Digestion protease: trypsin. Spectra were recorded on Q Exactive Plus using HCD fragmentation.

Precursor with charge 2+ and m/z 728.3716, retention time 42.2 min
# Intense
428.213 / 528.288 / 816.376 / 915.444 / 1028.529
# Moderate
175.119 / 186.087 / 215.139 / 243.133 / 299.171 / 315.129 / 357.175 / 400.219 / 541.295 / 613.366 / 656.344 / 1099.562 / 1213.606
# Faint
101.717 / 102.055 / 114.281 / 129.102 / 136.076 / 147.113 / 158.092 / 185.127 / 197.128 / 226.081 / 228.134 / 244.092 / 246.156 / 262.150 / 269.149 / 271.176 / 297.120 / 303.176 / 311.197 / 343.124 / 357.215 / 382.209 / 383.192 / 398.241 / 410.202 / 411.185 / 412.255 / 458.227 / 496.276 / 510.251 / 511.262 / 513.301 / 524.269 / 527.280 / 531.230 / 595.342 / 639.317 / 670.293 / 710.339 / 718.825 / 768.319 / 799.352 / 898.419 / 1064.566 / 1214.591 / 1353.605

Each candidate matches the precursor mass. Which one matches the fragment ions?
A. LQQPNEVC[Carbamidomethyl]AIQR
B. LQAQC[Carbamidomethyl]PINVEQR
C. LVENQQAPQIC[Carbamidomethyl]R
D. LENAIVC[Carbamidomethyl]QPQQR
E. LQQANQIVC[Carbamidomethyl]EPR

Best fit: D
How many b and y ions match? 4 for A, 3 for B, 1 for C, 14 for D and 2 for E.

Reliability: 99%
Labelled peaks:
| m/z | ion |
|---|---|
| 102.055 | E immonium |
| 158.092 | y1-NH3 |
| 175.119 | y1 |
| 185.127 | internal AI |
| 186.087 | internal NA |
| 215.139 | a2 |
| 226.081 | internal EN-H2O |
| 243.133 | b2 |
| 244.092 | internal EN |
| 297.120 | internal ENA-H2O |
| 299.171 | internal NAI |
| 303.176 | y2 |
| 315.129 | internal ENA |
| 357.175 | b3 |
| 398.241 | internal NAIV |
| 400.219 | a4 |
| 410.202 | b4-H2O |
| 411.185 | b4-NH3 |
| 428.213 | b4 |
| 458.227 | y7^2+ |
| 511.262 | y4-NH3 |
| 513.301 | a5 |
| 524.269 | b5-NH3 |
| 528.288 | y4 |
| 541.295 | b5 |
| 639.317 | y5-NH3 |
| 656.344 | y5 |
| 799.352 | y6-NH3 |
| 816.376 | y6 |
| 898.419 | y7-NH3 |
| 915.444 | y7 |
| 1028.529 | y8 |
| 1099.562 | y9 |
| 1213.606 | y10 |